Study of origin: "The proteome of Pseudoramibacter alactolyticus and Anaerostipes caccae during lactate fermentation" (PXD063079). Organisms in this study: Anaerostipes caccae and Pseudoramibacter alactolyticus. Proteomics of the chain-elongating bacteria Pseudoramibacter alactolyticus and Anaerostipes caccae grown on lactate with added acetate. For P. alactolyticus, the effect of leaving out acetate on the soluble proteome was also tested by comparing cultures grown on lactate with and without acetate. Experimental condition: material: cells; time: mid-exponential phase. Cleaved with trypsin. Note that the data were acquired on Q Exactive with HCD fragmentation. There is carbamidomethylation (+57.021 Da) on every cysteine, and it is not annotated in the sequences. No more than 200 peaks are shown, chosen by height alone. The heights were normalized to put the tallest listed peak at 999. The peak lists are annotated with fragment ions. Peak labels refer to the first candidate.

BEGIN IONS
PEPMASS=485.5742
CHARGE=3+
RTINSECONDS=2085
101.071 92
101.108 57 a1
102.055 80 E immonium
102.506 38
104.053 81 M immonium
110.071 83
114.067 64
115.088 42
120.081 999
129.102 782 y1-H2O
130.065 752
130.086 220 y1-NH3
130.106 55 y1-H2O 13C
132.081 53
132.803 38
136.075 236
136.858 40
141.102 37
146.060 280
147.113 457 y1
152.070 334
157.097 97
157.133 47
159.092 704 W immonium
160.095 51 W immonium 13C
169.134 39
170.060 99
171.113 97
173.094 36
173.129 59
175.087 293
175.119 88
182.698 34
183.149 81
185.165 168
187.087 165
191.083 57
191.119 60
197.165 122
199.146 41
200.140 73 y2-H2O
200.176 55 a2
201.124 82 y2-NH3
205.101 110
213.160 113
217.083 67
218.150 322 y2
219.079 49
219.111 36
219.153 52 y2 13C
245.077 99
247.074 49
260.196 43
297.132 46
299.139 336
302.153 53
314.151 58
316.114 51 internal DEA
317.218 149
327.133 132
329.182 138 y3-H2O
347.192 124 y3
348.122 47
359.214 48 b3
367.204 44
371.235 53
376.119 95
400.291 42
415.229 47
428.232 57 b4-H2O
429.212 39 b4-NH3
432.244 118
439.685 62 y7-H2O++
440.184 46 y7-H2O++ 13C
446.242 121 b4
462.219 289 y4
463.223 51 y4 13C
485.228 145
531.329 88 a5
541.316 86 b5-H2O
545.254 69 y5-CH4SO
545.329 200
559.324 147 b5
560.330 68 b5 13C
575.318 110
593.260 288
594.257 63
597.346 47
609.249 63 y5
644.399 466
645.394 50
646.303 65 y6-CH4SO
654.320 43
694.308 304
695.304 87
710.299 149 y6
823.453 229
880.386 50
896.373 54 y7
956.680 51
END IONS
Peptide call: KVMSLWTM(+15.99)DEAK (prob. 95%)
PTMs: oxidation on M8
Chemical formula: C63H103N15O20S2
Calculated monoisotopic mass: 1453.6945 Da
Bond coverage: 9 of 11
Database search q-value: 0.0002
Protein: Phosphoenolpyruvate-protein phosphotransferase (ptsP, B0MJA7)
Location: 533-544
Taxon: Anaerostipes caccae
Order not fixed by the main ion series: K1-M3